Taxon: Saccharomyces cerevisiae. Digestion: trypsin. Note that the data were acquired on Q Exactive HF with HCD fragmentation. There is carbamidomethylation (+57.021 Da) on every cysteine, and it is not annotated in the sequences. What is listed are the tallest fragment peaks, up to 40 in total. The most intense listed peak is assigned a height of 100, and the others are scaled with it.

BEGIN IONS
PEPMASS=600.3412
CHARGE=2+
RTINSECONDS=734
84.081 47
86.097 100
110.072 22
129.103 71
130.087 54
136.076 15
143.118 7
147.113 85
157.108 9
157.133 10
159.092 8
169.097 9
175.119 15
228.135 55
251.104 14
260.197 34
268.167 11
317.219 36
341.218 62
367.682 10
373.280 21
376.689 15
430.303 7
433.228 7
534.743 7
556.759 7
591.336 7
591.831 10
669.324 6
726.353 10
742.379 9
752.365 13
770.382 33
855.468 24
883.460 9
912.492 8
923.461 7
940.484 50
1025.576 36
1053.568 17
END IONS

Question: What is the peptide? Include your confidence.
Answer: {"RPANETTIGLK": 0.99}

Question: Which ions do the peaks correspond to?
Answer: 147.113 -> y1, 260.197 -> y2, 317.219 -> y3, 430.303 -> y4, 770.382 -> b7, 883.460 -> b8, 940.484 -> b9, 1053.568 -> b10, 129.103 -> y1-H2O, 130.087 -> y1-NH3, 752.365 -> b7-H2O, 376.689 -> b7-H2O^2, 433.228 -> b8-H2O^2, 923.461 -> b9-NH3, 855.468 -> a8, 912.492 -> a9, 1025.576 -> a10, 591.336 -> p-H2O^2, 591.831 -> p-NH3^2, 169.097 -> internal-PA, 84.081 -> K-NH3 immonium, 86.097 -> L/I immonium

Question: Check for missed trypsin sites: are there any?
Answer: Zero.